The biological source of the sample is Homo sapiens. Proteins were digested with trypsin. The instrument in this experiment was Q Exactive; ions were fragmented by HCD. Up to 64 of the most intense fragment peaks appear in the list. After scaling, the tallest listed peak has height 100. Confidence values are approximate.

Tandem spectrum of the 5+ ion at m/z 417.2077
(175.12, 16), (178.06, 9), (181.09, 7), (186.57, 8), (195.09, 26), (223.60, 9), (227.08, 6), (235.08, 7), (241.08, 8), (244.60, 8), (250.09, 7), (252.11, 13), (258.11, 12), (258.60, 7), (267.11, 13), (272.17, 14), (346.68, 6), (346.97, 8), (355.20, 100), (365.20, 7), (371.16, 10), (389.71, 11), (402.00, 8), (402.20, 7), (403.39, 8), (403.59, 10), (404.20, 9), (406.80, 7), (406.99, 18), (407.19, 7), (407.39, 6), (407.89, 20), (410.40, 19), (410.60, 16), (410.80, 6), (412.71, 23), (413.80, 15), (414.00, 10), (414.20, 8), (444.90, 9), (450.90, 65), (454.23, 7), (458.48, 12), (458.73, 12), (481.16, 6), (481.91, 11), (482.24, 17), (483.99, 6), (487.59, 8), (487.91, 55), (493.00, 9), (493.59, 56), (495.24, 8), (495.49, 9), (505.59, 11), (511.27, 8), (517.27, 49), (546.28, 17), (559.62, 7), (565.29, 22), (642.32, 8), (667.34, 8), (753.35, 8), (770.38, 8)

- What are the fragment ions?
  175.12 y1, 272.17 y2, 355.20 y6 2+, 412.71 y7 2+, 365.20 y9 3+, 407.89 y10 3+, 450.90 y11 3+, 493.59 y12 3+, 517.27 y13 3+, 546.28 y14 3+, 565.29 y15 3+, 252.11 b2, 195.09 b3 2+, 223.60 b4 2+, 267.11 b5 2+, 346.68 y6-NH3 2+, 404.20 y7-NH3 2+, 482.24 y8-NH3 2+, 667.34 y11-NH3 2+, 235.08 b2-NH3, 371.16 b3-H2O, 186.57 b3-NH3 2+, 258.11 b5-H2O 2+, 258.60 b5-NH3 2+, 413.80 parent-NH3 5+, 414.00 parent-NH3 5+ iso1, 414.20 parent-NH3 5+ iso2

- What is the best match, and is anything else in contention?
  - NHHGSAQEQLRDGSRHPR (0.99)

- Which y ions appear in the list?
  y1, y2, y6, y7, y9, y10, y11, y12, y13, y14 and y15.

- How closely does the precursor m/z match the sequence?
  The error is +0.5 ppm relative to the theoretical m/z of 417.2075.

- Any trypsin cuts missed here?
  Yes, 2: after R11 and R15.